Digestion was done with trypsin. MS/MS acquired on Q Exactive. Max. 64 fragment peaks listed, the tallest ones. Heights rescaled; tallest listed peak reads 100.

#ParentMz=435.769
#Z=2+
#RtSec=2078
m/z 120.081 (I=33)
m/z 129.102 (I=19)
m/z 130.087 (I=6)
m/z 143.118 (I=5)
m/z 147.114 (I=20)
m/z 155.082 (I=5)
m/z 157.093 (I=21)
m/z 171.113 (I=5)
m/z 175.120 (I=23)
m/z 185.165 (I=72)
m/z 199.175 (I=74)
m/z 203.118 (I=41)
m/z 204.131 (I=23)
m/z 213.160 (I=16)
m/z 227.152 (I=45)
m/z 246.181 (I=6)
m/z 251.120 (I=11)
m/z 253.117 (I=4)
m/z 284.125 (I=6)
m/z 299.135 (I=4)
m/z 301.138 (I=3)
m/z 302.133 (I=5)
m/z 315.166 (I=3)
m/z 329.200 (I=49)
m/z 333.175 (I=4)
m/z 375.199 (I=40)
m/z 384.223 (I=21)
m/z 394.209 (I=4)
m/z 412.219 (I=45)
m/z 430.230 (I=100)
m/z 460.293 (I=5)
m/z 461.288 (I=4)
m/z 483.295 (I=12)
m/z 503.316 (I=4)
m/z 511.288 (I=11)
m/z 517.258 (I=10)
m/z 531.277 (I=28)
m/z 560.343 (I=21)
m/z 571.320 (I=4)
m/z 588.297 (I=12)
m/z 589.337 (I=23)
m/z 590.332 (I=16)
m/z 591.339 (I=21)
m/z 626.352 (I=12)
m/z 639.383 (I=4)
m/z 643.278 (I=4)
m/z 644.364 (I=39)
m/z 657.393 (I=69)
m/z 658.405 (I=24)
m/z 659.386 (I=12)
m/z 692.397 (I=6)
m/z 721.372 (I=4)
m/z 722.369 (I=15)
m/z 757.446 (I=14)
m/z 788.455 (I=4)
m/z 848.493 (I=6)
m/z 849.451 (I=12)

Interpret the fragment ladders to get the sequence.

Precursor m/z 435.769 at 2+ works out to 869.523 Da neutral mass.

y ions read from the C-terminal end; the starting point is water plus a proton (19.018):
y1 147.114: +128.096 = K
y2 204.131: +57.017 = G
y3 333.175: +129.044 = E
y4 430.230: +97.055 = P
y5 531.277: +101.047 = T
y6 644.364: +113.087 = L/I
y7 757.446: +113.082 = L/I
Difference between MH+ and the last y ion: 113.08 = L/I

The matching peptide is ILLTPEGK; 869.522 Da is its calculated mass. The mass differences alone cannot distinguish L from I.

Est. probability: 99%
Peak identities: y4+ at 430.230 | y4-H2O+ at 412.219 | y6+ at 644.364 | y5+ at 531.277 | y2+ at 204.131 | y1+ at 147.114 | y1-H2O+ at 129.102 | y7+ at 757.446 | y6-H2O+ at 626.352 | y1-NH3+ at 130.087 | int(PEG) at 284.125 | y3+ at 333.175 | y3-H2O+ at 315.166